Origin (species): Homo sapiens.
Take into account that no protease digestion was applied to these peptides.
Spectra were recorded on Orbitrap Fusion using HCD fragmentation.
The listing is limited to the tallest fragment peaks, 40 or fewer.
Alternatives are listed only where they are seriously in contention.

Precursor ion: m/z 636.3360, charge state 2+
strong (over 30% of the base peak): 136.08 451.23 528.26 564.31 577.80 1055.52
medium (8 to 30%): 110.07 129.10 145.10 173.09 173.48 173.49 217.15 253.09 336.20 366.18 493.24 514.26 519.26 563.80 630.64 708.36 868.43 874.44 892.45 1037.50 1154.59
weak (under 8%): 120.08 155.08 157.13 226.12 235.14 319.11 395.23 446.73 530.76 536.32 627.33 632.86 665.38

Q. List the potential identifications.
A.
1) VVHDIPSGSYVV | 99%

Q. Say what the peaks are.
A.
217.15 → y2
708.36 → y7
336.20 → b3
451.23 → b4
564.31 → b5
892.45 → b9
446.73 → b9(2+)
1055.52 → b10
528.26 → b10(2+)
1154.59 → b11
577.80 → b11(2+)
874.44 → b9-H2O
1037.50 → b10-H2O
519.26 → b10-H2O(2+)
536.32 → a5
627.33 → p-H2O(2+)
253.09 → int(HD)
366.18 → int(HDI)
110.07 → imm H
136.08 → imm Y